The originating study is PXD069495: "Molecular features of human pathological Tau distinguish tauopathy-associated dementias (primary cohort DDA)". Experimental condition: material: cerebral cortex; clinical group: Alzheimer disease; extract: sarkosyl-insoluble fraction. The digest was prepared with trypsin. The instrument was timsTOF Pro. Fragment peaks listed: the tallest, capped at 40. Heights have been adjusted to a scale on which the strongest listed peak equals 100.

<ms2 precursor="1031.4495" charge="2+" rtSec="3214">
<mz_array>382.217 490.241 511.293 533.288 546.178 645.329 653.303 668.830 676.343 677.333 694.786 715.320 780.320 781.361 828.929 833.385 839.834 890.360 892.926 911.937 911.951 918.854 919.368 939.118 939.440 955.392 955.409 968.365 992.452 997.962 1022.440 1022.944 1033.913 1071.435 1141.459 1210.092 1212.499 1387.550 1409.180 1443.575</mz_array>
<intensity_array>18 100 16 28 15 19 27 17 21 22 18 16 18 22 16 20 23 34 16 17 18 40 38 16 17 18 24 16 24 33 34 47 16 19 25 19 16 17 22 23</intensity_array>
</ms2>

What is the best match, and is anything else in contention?
- LLGTM[Oxidation]SGC[Propionamide]AADC[Propionamide]QYWER (very strong, 99%)

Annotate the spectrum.
490.24	y3
653.30	y4
781.36	y5
955.41	y6
1141.46	y8
1212.50	y9
1443.58	y11
992.45	b10
1022.44	precursor-18^2
1022.94	precursor-17^2

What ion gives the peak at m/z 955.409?
At m/z 955.409: y6, corresponding to the last 6 residues (CQYWER), charge 1+.

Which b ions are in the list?
b10.

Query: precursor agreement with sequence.
From the calculated m/z, 1031.4450, an error of +4.4 ppm follows.

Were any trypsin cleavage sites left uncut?
No, none.